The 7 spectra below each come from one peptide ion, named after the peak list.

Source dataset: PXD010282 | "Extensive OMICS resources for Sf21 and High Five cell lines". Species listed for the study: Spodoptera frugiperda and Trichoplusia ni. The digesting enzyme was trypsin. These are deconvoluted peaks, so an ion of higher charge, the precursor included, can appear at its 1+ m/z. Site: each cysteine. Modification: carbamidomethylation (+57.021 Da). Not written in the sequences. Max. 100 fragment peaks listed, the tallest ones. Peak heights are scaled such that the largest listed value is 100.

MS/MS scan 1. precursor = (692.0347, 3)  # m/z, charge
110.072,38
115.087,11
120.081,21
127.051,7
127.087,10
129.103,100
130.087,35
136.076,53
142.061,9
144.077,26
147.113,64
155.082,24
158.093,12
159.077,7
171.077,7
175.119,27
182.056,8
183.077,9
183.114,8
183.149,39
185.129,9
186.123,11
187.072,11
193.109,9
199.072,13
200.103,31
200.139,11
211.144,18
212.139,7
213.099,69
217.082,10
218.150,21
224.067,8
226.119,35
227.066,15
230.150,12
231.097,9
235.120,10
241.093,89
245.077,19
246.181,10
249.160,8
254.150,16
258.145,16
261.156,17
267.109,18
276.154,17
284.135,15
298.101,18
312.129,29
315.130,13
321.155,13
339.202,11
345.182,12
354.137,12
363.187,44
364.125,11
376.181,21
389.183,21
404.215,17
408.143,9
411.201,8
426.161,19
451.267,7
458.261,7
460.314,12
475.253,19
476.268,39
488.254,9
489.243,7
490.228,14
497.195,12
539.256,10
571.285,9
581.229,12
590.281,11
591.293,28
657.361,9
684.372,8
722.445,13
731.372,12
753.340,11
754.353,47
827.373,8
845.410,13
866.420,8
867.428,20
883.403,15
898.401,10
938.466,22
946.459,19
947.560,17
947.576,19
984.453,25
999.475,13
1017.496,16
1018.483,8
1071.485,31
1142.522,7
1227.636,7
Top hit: KTPGANAQSSNAPQYVTLVK
Est. probability: 0.90
Modifications: none
Organism: Spodoptera frugiperda
Observed mass: 2073.082 Da
Fragment ions: 129.103 (y1-H2O) | 130.087 (y1-NH3) | 136.076 (imm Y) | 147.113 (y1) | 212.139 (b2-H2O) | 230.150 (b2) | 246.181 (y2) | 460.314 (y4) | 722.445 (y6) | 947.560 (y8)

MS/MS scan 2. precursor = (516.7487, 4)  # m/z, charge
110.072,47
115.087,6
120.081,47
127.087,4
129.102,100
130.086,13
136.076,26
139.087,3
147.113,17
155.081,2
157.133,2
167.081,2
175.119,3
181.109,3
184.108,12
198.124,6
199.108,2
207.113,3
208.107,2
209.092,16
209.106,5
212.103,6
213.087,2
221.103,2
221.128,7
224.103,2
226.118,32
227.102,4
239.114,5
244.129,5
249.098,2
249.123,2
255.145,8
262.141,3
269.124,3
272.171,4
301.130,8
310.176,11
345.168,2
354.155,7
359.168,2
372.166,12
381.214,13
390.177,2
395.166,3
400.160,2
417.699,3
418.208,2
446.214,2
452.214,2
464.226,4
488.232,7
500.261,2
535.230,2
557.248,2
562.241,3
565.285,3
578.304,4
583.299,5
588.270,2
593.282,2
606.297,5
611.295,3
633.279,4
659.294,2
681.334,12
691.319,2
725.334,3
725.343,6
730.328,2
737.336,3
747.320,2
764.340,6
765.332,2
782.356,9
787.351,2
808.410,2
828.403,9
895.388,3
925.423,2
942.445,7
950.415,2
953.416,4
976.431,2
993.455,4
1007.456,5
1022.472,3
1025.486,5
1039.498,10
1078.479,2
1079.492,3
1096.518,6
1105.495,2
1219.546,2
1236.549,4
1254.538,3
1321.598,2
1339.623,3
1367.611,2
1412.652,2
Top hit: DKPQHTFNGPNFYHAYK
Est. probability: 0.99
Modifications: none
Observed mass: 2062.966 Da
Fragment ions: 110.072 (imm H) | 120.081 (imm F) | 127.087 (int. GP-CO) | 129.102 (y1-H2O) | 130.086 (y1-NH3) | 136.076 (imm Y) | 147.113 (y1) | 155.081 (int. GP) | 184.108 (int. PN-CO) | 212.103 (int. PN) | 221.103 (int. HT-H2O) | 221.128 (int. TF-CO) | 226.118 (b2-H2O) | 227.102 (b2-NH3) | 239.114 (int. HT) | 244.129 (b2) | 249.123 (int. TF) | 269.124 (int. NGP) | 301.130 (int. YH) | 310.176 (y2) | 345.168 (b6-H2O^2+) | 359.168 (int. PNF) | 372.166 (int. YHA) | 381.214 (y3) | 452.214 (b4-NH3) | 464.226 (int. PQHT) | 500.261 (y4-H2O) | 535.230 (int. YHAY) | 562.241 (int. NFYH) | 578.304 (a5) | 606.297 (b5) | 611.295 (int. PQHTF) | 659.294 (int. PNFYH) | 681.334 (y5) | 725.334 (int. PQHTFN) | 730.328 (int. PNFYHA) | 828.403 (y6) | 925.423 (y7-NH3) | 942.445 (y7) | 1022.472 (y8-NH3) | 1025.486 (b9) | 1039.498 (y8) | 1079.492 (y9-NH3) | 1096.518 (y9) | 1105.495 (b10-NH3) | 1219.546 (b11-NH3)

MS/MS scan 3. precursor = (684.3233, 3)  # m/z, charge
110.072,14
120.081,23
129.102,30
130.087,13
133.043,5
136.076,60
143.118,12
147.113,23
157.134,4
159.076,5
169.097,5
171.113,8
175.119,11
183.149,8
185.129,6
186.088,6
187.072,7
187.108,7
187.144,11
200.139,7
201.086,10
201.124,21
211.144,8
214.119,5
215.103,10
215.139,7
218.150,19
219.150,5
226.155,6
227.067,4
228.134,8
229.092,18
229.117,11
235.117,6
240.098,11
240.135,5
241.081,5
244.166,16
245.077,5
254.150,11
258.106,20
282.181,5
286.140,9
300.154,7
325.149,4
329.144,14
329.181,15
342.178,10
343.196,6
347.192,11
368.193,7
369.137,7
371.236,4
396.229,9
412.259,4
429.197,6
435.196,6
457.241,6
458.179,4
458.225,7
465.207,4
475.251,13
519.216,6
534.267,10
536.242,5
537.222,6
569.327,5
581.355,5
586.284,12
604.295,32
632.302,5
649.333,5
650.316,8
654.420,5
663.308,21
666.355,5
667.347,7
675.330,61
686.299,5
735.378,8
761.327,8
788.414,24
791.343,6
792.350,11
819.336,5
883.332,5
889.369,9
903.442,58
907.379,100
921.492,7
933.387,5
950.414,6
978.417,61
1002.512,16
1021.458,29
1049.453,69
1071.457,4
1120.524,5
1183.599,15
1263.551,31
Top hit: YRDVEEDAAVDIAEQEAK
Est. probability: 0.99
Modifications: none
Observed mass: 2049.948 Da
Fragment ions: 129.102 (y1-H2O) | 130.087 (y1-NH3) | 136.076 (imm Y) | 143.118 (int. AV-CO) | 147.113 (y1) | 157.134 (int. IA-CO) | 159.076 (int. DA-CO) | 171.113 (int. AV) | 185.129 (int. IA) | 187.072 (int. DA) | 187.108 (int. DV-CO) | 200.139 (y2-H2O) | 201.086 (int. AE) | 201.124 (y2-NH3) | 215.103 (int. DV) | 218.150 (y2) | 227.067 (int. ED-H2O) | 229.117 (int. VE) | 240.098 (int. EQ-H2O) | 245.077 (int. ED) | 258.106 (int. EQ) | 286.140 (int. AVD) | 300.154 (int. DIA) | 329.144 (int. AEQ) | 329.181 (y3-H2O) | 347.192 (y3) | 429.197 (int. DIAE) | 435.196 (b3) | 457.241 (y4-H2O) | 458.225 (y4-NH3) | 475.251 (y4) | 534.267 (b4) | 586.284 (y5-H2O) | 604.295 (y5) | 663.308 (b5) | 675.330 (y6) | 788.414 (y7) | 792.350 (b6) | 889.369 (b7-H2O) | 903.442 (y8) | 907.379 (b7) | 978.417 (b8) | 1002.512 (y9) | 1021.458 (a9) | 1049.453 (b9) | 1263.551 (b11)

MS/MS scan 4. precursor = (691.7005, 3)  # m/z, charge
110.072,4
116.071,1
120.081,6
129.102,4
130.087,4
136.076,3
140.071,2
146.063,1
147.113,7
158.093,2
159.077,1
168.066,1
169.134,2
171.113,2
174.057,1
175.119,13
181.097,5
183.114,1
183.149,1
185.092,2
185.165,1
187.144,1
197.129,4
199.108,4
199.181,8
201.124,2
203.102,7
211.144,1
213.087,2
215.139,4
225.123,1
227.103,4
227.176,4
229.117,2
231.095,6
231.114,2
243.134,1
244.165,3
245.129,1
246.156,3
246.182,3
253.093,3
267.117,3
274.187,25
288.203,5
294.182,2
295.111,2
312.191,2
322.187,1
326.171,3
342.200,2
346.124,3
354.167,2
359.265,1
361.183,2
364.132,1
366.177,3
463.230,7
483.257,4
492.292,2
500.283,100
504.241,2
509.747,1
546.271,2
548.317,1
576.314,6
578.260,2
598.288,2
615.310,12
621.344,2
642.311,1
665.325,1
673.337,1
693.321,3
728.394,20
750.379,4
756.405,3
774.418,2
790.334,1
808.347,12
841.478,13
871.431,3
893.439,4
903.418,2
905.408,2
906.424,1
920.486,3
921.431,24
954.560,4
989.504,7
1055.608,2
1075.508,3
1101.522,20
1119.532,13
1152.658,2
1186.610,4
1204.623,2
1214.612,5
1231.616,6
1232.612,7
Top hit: TEDPLHDLPTLLLDPEVR
Est. probability: 0.99
Modifications: none
Observed mass: 2072.080 Da
Fragment ions: 110.072 (imm H) | 158.093 (y1-NH3) | 171.113 (int. PT-CO) | 175.119 (y1) | 181.097 (int. PT-H2O) | 183.149 (int. PL-CO) | 187.144 (int. TL-CO) | 197.129 (int. TL-H2O) | 199.108 (int. PT) | 199.181 (int. LL-CO) | 201.124 (int. DL-CO) | 203.102 (a2) | 211.144 (int. PL) | 213.087 (b2-H2O) | 215.139 (int. TL) | 227.103 (int. PE) | 227.176 (int. LL) | 229.117 (int. DL) | 231.095 (b2) | 253.093 (int. HD) | 274.187 (y2) | 294.182 (int. LPT-H2O) | 312.191 (int. LPT) | 326.171 (int. DPL) | 342.200 (int. LLD) | 346.124 (b3) | 366.177 (int. LHD) | 463.230 (int. DPLH) | 483.257 (y4-NH3) | 500.283 (y4) | 509.747 (b9^2+) | 576.314 (int. PLHDL) | 598.288 (y5-NH3) | 615.310 (y5) | 665.325 (a6) | 693.321 (b6) | 728.394 (y6) | 790.334 (b7-H2O) | 808.347 (b7) | 841.478 (y7) | 893.439 (a8) | 903.418 (b8-H2O) | 921.431 (b8) | 954.560 (y8) | 1055.608 (y9) | 1101.522 (b10-H2O) | 1119.532 (b10) | 1152.658 (y10) | 1204.623 (a11) | 1214.612 (b11-H2O) | 1232.612 (b11)

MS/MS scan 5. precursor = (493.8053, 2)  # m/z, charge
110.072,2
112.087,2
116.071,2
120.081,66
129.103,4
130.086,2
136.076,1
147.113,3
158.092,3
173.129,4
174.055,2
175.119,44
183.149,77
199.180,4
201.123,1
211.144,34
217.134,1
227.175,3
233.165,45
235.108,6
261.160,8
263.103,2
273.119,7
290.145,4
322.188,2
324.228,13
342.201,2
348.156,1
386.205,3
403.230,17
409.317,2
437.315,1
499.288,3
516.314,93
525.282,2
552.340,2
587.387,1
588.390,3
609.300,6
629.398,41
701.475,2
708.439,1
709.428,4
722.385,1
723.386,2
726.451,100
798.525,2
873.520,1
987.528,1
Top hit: LFPILIDR
Est. probability: 0.99
Modifications: none
Observed mass: 985.596 Da
Fragment ions: 112.087 (imm R-NH3) | 120.081 (imm F) | 158.092 (y1-NH3) | 175.119 (y1) | 183.149 (int. PI-CO) | 199.180 (int. IL-CO) | 211.144 (int. PI) | 227.175 (int. IL) | 233.165 (a2) | 261.160 (b2) | 273.119 (y2-NH3) | 290.145 (y2) | 324.228 (int. PIL) | 342.201 (int. LID) | 386.205 (y3-NH3) | 403.230 (y3) | 437.315 (int. PILI) | 499.288 (y4-NH3) | 516.314 (y4) | 552.340 (int. PILID) | 629.398 (y5) | 708.439 (y6-H2O) | 709.428 (y6-NH3) | 726.451 (y6) | 873.520 (y7)

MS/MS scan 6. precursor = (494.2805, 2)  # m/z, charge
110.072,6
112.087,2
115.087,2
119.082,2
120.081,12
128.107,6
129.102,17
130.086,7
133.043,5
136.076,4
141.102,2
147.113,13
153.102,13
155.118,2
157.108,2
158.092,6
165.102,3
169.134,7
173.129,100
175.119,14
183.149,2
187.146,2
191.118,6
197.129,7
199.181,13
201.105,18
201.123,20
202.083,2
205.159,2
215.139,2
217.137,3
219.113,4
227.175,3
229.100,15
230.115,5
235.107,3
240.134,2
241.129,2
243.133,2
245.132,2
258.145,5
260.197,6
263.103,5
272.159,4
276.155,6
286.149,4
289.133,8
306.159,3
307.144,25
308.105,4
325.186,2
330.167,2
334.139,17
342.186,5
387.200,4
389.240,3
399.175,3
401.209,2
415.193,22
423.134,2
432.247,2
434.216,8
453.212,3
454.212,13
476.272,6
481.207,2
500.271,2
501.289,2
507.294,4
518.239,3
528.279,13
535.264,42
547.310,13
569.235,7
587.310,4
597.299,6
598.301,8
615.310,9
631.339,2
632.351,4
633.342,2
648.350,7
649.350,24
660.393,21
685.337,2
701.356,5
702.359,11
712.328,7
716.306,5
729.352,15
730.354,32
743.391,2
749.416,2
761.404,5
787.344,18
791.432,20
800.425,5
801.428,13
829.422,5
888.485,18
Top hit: VPMIASLEK
Est. probability: 0.90
Modifications: none
Organism: Spodoptera frugiperda
Observed mass: 986.546 Da
Fragment ions: 129.102 (y1-H2O) | 130.086 (y1-NH3) | 147.113 (y1) | 169.134 (a2) | 197.129 (b2) | 258.145 (y2-H2O) | 276.155 (y2) | 389.240 (y3) | 476.272 (y4) | 547.310 (y5) | 660.393 (y6) | 791.432 (y7) | 888.485 (y8)

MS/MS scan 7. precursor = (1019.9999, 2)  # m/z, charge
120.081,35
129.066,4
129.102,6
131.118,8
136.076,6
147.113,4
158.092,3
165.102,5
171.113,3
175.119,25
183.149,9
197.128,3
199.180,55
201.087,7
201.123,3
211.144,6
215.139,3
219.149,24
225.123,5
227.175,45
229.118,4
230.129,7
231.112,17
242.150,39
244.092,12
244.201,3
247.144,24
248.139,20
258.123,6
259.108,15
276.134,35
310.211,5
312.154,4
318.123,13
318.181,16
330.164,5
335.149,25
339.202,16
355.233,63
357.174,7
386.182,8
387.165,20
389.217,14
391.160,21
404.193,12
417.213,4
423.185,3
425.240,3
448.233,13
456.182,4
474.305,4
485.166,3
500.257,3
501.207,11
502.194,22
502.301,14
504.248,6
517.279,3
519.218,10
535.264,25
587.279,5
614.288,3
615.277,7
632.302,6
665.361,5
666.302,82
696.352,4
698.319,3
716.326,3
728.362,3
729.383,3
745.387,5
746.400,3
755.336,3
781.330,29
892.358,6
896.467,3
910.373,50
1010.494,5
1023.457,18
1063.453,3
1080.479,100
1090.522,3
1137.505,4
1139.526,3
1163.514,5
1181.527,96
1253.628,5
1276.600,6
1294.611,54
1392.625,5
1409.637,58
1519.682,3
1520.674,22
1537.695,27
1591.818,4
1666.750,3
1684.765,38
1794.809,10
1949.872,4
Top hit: ILQFQDLTGIEDMSICR
Est. probability: 0.99
Modifications: only the fixed ones
Observed mass: 2037.985 Da
Fragment ions: 120.081 (imm F) | 158.092 (y1-NH3) | 171.113 (int. GI) | 175.119 (y1) | 197.128 (int. LT-H2O) | 199.180 (a2) | 201.123 (int. SI) | 215.139 (int. LT) | 227.175 (b2) | 229.118 (int. DL) | 242.150 (int. LQ) | 244.092 (int. QD) | 248.139 (int. QF-CO) | 276.134 (int. QF) | 312.154 (int. DLT-H2O) | 318.123 (y2-NH3) | 330.164 (int. DLT) | 335.149 (y2) | 355.233 (b3) | 357.174 (int. QDL) | 389.217 (int. LQF) | 391.160 (int. FQD) | 404.193 (int. QFQ) | 448.233 (y3) | 474.305 (a4) | 502.301 (b4) | 504.248 (int. FQDL) | 517.279 (int. LQFQ) | 519.218 (int. QFQD) | 535.264 (y4) | 666.302 (y5) | 728.362 (b6-NH3) | 745.387 (b6) | 781.330 (y6) | 892.358 (y7-H2O) | 910.373 (y7) | 1023.457 (y8) | 1063.453 (y9-NH3) | 1080.479 (y9) | 1163.514 (y10-H2O) | 1181.527 (y10) | 1276.600 (y11-H2O) | 1294.611 (y11) | 1409.637 (y12) | 1519.682 (y13-H2O) | 1520.674 (y13-NH3) | 1537.695 (y13) | 1666.750 (y14-H2O) | 1684.765 (y14) | 1794.809 (y15-H2O)